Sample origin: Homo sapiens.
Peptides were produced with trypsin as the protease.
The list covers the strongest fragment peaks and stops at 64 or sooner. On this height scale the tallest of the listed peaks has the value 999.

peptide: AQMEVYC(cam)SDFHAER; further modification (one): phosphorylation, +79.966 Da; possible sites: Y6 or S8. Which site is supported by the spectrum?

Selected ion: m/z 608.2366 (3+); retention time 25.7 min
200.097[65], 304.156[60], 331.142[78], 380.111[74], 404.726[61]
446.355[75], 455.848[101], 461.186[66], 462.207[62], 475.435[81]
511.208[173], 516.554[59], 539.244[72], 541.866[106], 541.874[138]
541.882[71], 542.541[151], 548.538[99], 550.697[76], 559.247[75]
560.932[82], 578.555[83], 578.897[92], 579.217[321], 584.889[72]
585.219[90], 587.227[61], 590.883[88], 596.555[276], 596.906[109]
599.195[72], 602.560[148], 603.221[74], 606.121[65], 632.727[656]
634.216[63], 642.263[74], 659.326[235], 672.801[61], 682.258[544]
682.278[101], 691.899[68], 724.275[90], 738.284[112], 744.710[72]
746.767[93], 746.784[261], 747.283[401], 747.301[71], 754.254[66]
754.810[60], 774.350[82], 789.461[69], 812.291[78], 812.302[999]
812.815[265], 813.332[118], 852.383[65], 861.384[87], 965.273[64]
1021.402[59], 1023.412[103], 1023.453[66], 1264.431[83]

Agreement with y_8++ at 511.208, y_7 at 861.384 and y_8 at 1021.402 is found for Y6 but not for S8. The site is Y6, and the peptide is written AQMEVY(ph)C(cam)SDFHAER.

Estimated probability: 99%
Assignments: 304.156 y_2, 659.326 y_5, 774.350 y_6, 861.384 y_7, 1021.402 y_8, 511.208 y_8++, 1264.431 y_9, 632.727 y_9++, 682.258 y_10++, 746.784 y_11++, 812.302 y_12++, 541.866 y_12+++, 331.142 b_3, 559.247 b_5, 602.560 precursor-NH3+++, 606.121 int(Y(ph)C(cam)SD), 747.283 y_11++ M+1